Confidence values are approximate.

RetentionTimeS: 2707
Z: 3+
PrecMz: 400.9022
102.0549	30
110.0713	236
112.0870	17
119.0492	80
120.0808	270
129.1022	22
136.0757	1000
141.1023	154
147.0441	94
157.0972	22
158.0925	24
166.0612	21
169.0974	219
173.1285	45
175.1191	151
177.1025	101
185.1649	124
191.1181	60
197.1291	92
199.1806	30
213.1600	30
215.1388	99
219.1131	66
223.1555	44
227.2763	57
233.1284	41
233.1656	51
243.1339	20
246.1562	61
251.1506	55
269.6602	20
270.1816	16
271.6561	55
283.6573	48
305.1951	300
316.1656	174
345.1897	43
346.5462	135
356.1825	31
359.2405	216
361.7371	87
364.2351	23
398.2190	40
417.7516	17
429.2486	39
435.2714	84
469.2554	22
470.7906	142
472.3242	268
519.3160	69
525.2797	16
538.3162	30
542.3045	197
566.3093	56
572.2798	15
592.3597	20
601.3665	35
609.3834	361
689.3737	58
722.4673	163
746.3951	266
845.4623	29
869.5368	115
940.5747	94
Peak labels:
| m/z | ion |
|---|---|
| 175.1191 | y1 |
| 246.1562 | y2 |
| 359.2405 | y3 |
| 472.3242 | y4 |
| 609.3834 | y5 |
| 305.1951 | y5²⁺ |
| 722.4673 | y6 |
| 361.7371 | y6²⁺ |
| 869.5368 | y7 |
| 435.2714 | y7²⁺ |
| 940.5747 | y8 |
| 470.7906 | y8²⁺ |
| 519.3160 | y9²⁺ |
| 346.5462 | y9³⁺ |
| 158.0925 | y1-NH3 |
| 592.3597 | y5-NH3 |
| 356.1825 | b6-H2O²⁺ |
| 233.1284 | a2 |
| 141.1023 | int PA-CO |
| 169.0974 | int PA |
| 191.1181 | int AF-CO |
| 219.1131 | int AF |
| 223.1555 | int IH-CO |
| 251.1506 | int IH |
| 316.1656 | int PAF |
| 364.2351 | int IHI |
| 398.2190 | int FIH |
| 429.2486 | int PAFI |
| 469.2554 | int AFIH |
| 566.3093 | int PAFIH |
| 110.0713 | imm(H) |
| 112.0870 | imm(R-NH3) |
| 120.0808 | imm(F) |
| 136.0757 | imm(Y) |
Possible identities:
  YPAFIHILAR, 99%
Modifications: none | Elemental formula: C59H89N15O12 | Intensity explained: 73% | Bonds covered: 9 of 9 | Neutral mass: 1199.685 Da | Termini: one end was not made by the enzyme | Residues the ladder does not order: none

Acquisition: Protease used: trypsin. Precursors were fragmented using HCD.